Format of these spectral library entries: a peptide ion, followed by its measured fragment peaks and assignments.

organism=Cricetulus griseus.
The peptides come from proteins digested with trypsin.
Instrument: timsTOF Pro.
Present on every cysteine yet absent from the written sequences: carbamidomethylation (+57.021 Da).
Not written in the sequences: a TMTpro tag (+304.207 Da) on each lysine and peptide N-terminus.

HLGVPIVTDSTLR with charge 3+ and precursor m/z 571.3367
<pre>
> 110.072 = 57.9 "imm. H"
> 136.076 = 13.6
> 167.100 = 8.8
> 169.133 = 7.4
> 175.116 = 21.7 "y1"
> 179.173 = 5.6
> 183.147 = 32.8
> 185.156 = 7.9
> 207.644 = 4.1
> 217.091 = 5.9
> 227.073 = 4.0
> 229.169 = 13.8
> 239.147 = 13.1
> 251.206 = 58.4
> 255.153 = 100.0
> 257.253 = 77.3
> 261.271 = 74.4
> 265.284 = 77.1
> 289.161 = 6.6
> 305.211 = 9.2
> 307.198 = 4.1
> 311.208 = 8.6
> 315.169 = 13.0
> 321.178 = 9.3
> 341.148 = 12.2
> 343.166 = 6.2
> 355.219 = 5.1
> 356.231 = 5.1 "b4 2+"
> 373.271 = 9.6
> 377.168 = 6.4
> 390.304 = 3.0
> 414.281 = 16.1 "a1"
> 420.242 = 4.1
> 421.274 = 5.9
> 436.226 = 3.0
> 442.274 = 38.3 "b1"
> 451.333 = 5.8
> 472.264 = 3.4
> 476.281 = 15.7 "y4"
> 477.295 = 2.7
> 555.369 = 14.6
> 584.322 = 2.5
> 591.316 = 5.7 "y5"
> 612.378 = 27.0 "b3"
> 617.415 = 2.9
> 619.328 = 2.7
> 645.415 = 2.6
> 650.352 = 8.9
> 659.366 = 2.8
> 678.376 = 3.0
> 683.452 = 11.0 "a4"
> 692.360 = 22.8 "y6"
> 706.355 = 2.9
> 711.446 = 14.8 "b4"
> 730.403 = 3.3
> 748.380 = 2.9
> 767.412 = 3.3
> 773.451 = 2.9
> 791.424 = 36.7 "y7"
> 870.495 = 3.3
> 887.495 = 2.6 "y8-NH3"
> 904.501 = 6.7 "y8"
> 1001.562 = 11.7 "y9"
> 1325.797 = 2.5
</pre>
Confidence in the match: confident, 99%

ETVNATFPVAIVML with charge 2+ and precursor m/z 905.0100
<pre>
> 104.056 = 2.3
> 120.082 = 61.2 "imm. F"
> 155.104 = 13.2
> 158.094 = 4.3
> 169.135 = 70.9 "internal-PV-CO"
> 173.108 = 5.4
> 185.132 = 11.1
> 197.130 = 41.3 "internal-PV"
> 203.122 = 10.1
> 205.104 = 3.0
> 217.135 = 2.7
> 253.239 = 16.6
> 255.252 = 30.2
> 259.264 = 26.2
> 263.274 = 20.1
> 267.290 = 25.6
> 268.167 = 15.2 "internal-PVA"
> 269.165 = 2.1
> 271.145 = 3.6
> 289.190 = 3.3
> 313.260 = 6.8
> 344.199 = 2.9 "y3-H2O"
> 353.258 = 6.9
> 362.207 = 2.0 "y3"
> 371.179 = 3.6
> 381.252 = 6.8 "internal-PVAI"
> 410.229 = 4.5
> 415.232 = 3.2 "internal-FPVA"
> 434.225 = 2.2
> 461.259 = 3.3
> 480.317 = 5.8 "internal-PVAIV"
> 524.781 = 2.5
> 611.359 = 2.0 "internal-PVAIVM"
> 627.388 = 2.0
> 634.374 = 10.5 "b3"
> 658.857 = 2.9
> 667.369 = 5.5
> 668.866 = 3.2
> 718.347 = 3.0
> 743.442 = 2.3
> 748.417 = 8.8 "b4"
> 818.449 = 2.1
> 819.455 = 11.4 "b5"
> 884.479 = 4.4
> 902.488 = 47.6 "b6-H2O"
> 920.498 = 58.4 "b6"
> 1021.564 = 3.1
> 1024.542 = 2.6
> 1039.573 = 2.0 "a7"
> 1049.559 = 79.9 "b7-H2O"
> 1051.552 = 2.5
> 1054.470 = 2.0
> 1067.569 = 100.0 "b7"
> 1130.492 = 2.5
> 1164.624 = 21.1 "b8"
> 1263.695 = 25.7 "b9"
> 1317.710 = 9.6 "b10-NH3"
> 1334.728 = 56.2 "b10"
> 1419.877 = 4.2
> 1447.820 = 18.5 "b11"
> 1518.894 = 2.4
> 1546.866 = 2.9
> 1760.921 = 2.7
> 1836.981 = 2.1
</pre>
Confidence in the match: confident, 99%

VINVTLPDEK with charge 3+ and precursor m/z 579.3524
<pre>
> 138.090 = 2.6
> 141.101 = 5.1
> 147.116 = 2.5
> 173.143 = 2.8
> 188.153 = 1.4
> 188.649 = 1.4
> 197.093 = 1.3
> 230.167 = 2.8
> 247.147 = 2.8
> 253.244 = 73.8
> 255.250 = 88.7
> 259.264 = 88.1
> 261.270 = 89.6
> 263.276 = 100.0
> 265.133 = 1.4
> 267.290 = 94.4
> 280.129 = 1.3
> 287.154 = 1.4
> 297.151 = 1.5
> 303.132 = 2.2
> 305.213 = 4.2 "whole tag"
> 315.198 = 1.5
> 331.167 = 3.5
> 333.195 = 4.6
> 337.228 = 2.1
> 349.302 = 2.7
> 357.323 = 2.2
> 365.239 = 2.1
> 369.180 = 4.7
> 371.220 = 3.5
> 373.279 = 2.0
> 376.287 = 14.5 "a1"
> 388.284 = 1.4
> 393.215 = 2.2
> 396.734 = 1.2
> 398.746 = 2.1
> 404.282 = 41.1 "b1"
> 425.253 = 2.5
> 451.319 = 11.1 "y1"
> 489.368 = 2.3 "a2"
> 516.362 = 1.7
> 517.365 = 34.3 "b2"
> 534.391 = 1.4
> 562.347 = 1.4 "y2-H2O"
> 586.384 = 1.3
> 603.409 = 6.0 "a3"
> 629.399 = 1.3
> 630.405 = 4.9
> 631.407 = 74.9 "b3"
> 637.311 = 1.6
> 677.377 = 2.3 "y3-H2O"
> 694.390 = 1.4
> 695.387 = 32.5 "y3"
> 702.481 = 9.1 "a4"
> 705.371 = 1.2
> 730.476 = 23.3 "b4"
> 774.432 = 1.2 "y4-H2O"
> 787.496 = 5.1
> 792.439 = 37.8 "y4"
> 796.484 = 1.2
> 803.525 = 2.6 "a5"
> 813.514 = 25.6 "b5-H2O"
> 831.523 = 14.0 "b5"
> 916.606 = 1.2
</pre>
Confidence in the match: confident, 99%